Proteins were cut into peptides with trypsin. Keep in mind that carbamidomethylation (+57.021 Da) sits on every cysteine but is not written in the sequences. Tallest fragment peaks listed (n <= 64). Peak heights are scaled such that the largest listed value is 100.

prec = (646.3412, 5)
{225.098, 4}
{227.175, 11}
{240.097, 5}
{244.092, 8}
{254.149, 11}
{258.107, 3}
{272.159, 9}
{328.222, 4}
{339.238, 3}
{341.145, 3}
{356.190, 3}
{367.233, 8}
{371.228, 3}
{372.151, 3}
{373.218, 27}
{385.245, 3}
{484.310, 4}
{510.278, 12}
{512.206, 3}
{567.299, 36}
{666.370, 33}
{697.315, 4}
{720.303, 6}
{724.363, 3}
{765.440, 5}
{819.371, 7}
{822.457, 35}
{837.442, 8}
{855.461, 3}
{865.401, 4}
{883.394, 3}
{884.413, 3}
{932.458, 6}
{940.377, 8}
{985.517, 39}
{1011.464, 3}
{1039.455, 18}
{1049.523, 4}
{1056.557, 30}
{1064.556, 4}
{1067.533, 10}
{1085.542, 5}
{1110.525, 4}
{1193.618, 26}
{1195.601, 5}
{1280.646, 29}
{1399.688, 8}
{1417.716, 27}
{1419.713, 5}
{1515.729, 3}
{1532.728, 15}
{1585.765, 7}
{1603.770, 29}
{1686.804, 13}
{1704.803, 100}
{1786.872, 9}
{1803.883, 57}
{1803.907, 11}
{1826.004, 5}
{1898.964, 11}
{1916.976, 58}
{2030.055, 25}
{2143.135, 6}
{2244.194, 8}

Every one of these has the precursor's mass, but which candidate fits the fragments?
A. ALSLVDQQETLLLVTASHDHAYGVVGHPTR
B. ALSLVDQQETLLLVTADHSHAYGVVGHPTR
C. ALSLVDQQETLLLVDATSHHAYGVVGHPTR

Selected: B, ALSLVDQQETLLLVTADHSHAYGVVGHPTR. Matched b and y ions stand at 22 for A, 24 for B and 21 for C.

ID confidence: almost certain
Peak labels:
  225.098 int HS
  227.175 int LL
  240.097 int QE-H2O
  244.092 int DQ
  254.149 b3-H2O
  258.107 int QE
  272.159 b3
  328.222 int TLL
  356.190 y3-NH3
  367.233 b4-H2O
  372.151 int DQQ
  373.218 y3
  385.245 b4
  484.310 b5
  510.278 y4
  567.299 y5
  666.370 y6
  765.440 y7
  822.457 y8
  837.442 b8-H2O
  855.461 b8
  985.517 y9
  1056.557 y10
  1067.533 b10-H2O
  1085.542 b10
  1193.618 y11
  1280.646 y12
  1399.688 y13-H2O
  1417.716 y13
  1419.713 b27-NH3 2+
  1515.729 y14-NH3
  1532.728 y14
  1585.765 y15-H2O
  1603.770 y15
  1686.804 y16-H2O
  1704.803 y16
  1786.872 y17-NH3
  1803.883 y17
  1898.964 y18-H2O
  1916.976 y18
  2030.055 y19
  2143.135 y20
  2244.194 y21